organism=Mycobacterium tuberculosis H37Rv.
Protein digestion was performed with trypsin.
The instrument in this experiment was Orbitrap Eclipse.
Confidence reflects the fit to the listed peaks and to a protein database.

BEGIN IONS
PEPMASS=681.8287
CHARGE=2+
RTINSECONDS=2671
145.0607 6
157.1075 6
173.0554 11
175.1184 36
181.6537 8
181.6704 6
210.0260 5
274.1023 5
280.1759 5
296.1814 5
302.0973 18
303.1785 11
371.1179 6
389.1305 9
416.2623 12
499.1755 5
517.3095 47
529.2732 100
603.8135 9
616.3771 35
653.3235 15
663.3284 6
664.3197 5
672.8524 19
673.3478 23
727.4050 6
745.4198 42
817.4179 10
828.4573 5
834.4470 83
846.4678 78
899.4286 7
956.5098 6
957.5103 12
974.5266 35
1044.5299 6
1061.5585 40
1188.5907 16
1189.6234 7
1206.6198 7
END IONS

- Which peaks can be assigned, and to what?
  145.0607 a2, 157.1075 y1-H2O, 173.0554 b2, 175.1184 y1, 274.1023 a3, 302.0973 b3, 303.1785 y2, 371.1179 b4-H2O, 389.1305 b4, 416.2623 y3, 499.1755 b5-H2O, 517.3095 y4, 616.3771 y5, 727.4050 y6-H2O, 745.4198 y6, 828.4573 y7-H2O, 846.4678 y7, 956.5098 y8-H2O, 974.5266 y8, 1044.5299 y9-NH3, 1061.5585 y9

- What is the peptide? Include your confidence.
    N[Deamidated]GESQTEVTLQR (prob. 99%)

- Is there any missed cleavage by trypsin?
  Zero missed sites.

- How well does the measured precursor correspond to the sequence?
  Calculated m/z: 681.8284; error: +0.4 ppm.

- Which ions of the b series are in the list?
  b2, b3 and b4.

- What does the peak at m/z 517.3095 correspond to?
  m/z 517.3095 is y4: the last 4 residues (TLQR), charge 1+.